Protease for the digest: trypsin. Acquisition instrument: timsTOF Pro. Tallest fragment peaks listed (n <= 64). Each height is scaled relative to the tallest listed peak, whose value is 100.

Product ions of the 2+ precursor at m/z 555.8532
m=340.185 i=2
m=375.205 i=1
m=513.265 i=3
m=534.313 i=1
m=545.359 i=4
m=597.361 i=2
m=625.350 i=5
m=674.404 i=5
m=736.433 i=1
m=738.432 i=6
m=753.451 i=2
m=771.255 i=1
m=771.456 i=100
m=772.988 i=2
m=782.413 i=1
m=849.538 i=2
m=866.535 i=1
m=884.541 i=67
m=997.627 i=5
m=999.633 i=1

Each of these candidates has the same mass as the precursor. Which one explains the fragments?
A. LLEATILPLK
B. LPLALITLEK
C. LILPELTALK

C, i.e. LILPELTALK.

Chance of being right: 99%
Fragment annotation:
mz,ion
340.185,int LPE
545.359,y5
625.350,int PELTAL
674.404,y6
753.451,y7-H2O
771.456,y7
866.535,y8-H2O
884.541,y8
997.627,y9